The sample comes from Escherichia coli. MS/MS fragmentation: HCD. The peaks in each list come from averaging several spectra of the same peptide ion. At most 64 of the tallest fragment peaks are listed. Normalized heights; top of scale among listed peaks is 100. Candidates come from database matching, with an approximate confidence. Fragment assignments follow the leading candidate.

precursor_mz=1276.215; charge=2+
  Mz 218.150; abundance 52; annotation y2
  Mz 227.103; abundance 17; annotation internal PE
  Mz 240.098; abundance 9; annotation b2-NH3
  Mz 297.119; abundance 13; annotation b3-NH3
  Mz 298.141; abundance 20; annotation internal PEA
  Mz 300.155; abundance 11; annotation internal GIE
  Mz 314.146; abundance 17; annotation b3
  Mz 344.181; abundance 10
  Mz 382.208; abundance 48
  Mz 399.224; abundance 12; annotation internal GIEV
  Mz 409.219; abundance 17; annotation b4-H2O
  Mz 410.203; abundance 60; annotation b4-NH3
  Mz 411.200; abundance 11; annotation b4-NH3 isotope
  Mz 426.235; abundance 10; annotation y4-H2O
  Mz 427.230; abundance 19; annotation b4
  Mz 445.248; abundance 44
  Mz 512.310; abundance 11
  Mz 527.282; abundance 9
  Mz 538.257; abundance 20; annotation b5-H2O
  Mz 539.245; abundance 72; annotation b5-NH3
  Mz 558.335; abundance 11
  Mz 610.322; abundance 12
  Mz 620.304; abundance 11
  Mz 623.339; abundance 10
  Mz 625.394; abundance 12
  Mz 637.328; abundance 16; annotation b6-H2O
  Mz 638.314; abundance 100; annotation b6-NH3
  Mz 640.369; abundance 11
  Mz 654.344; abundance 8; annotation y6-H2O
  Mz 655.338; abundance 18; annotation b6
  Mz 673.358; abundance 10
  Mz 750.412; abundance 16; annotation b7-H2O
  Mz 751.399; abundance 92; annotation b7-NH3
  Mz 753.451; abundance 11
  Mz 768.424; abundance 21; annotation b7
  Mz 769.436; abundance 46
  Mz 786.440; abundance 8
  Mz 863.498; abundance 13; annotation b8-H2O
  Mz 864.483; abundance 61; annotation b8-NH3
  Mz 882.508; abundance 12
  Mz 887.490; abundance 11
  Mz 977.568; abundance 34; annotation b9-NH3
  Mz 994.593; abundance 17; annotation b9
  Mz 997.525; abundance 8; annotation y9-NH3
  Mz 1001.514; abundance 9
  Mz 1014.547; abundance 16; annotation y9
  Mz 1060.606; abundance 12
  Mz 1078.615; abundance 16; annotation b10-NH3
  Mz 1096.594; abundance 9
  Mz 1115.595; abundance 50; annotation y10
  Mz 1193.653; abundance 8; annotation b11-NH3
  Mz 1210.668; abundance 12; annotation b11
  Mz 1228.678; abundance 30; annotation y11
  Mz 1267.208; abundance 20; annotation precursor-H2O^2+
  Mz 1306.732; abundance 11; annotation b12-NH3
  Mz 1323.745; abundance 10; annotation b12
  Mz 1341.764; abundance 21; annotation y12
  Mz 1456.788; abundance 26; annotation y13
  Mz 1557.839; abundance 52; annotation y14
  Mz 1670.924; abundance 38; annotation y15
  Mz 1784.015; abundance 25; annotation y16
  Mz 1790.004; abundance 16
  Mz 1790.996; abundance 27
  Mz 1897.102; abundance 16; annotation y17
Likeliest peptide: QQGIEVLLLTDLLTQTLDIPEAK [99%]
PTMs: none
Theoretical neutral mass: 2550.4156 Da
Matched intensity: 76%
Bond coverage: 12 of 22
Residues whose order the peaks leave open: Q1-G3, E5-V6, Q15-E21, A22-K23